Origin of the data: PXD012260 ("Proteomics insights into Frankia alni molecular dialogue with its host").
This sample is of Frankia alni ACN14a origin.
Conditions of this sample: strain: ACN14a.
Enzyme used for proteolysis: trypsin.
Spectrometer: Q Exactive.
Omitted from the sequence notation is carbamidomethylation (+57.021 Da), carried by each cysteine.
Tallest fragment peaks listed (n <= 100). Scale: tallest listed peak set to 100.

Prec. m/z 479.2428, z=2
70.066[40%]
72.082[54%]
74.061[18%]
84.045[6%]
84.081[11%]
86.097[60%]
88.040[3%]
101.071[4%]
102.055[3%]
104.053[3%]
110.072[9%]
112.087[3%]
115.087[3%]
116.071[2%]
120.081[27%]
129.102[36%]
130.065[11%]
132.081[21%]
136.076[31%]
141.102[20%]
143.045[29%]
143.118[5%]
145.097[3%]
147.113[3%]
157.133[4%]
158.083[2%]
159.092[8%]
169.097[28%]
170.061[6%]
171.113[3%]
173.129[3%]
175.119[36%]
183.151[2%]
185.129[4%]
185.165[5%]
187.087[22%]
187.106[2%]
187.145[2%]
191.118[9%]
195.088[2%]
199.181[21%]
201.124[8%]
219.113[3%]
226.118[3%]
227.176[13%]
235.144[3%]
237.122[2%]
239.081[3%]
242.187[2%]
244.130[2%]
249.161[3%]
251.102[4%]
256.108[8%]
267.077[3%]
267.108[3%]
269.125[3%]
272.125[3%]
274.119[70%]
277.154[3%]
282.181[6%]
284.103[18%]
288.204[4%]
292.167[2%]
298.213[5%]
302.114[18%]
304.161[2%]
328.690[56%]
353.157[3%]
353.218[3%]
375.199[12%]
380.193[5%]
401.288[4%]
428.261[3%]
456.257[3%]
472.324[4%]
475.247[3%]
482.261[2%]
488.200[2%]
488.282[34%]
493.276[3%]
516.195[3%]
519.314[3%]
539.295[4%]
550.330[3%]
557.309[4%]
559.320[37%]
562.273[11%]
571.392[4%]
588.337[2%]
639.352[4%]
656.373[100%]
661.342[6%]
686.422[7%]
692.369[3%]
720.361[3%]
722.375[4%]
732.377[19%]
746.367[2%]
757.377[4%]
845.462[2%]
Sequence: DWPALAER [0.99]
Mods: none; Theoretical neutral mass: 956.4716 Da; Mass error: -0.6 ppm; Bonds covered: 6 of 7; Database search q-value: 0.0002; Precursor neutral mass: 956.471 Da; Residues whose order the peaks leave open: D1-W2
Explained peaks: 70.07 is P immonium; 84.05 is E-H2O immonium; 86.10 is L/I immonium; 88.04 is a(1); 102.06 is E immonium; 112.09 is R-NH3 immonium; 141.10 is int PA-CO; 157.13 is int AL-CO; 159.09 is W immonium; 169.10 is int PA; 175.12 is y(1); 185.13 is int AL; 274.12 is a(2); 282.18 is int PAL; 284.10 is b(2)-H2O; 302.11 is b(2); 304.16 is y(2); 328.69 is y(6)^2; 353.22 is int PALA; 375.20 is y(3); 482.26 is int PALAE; 488.28 is y(4); 559.32 is y(5); 639.35 is y(6)-NH3; 656.37 is y(6)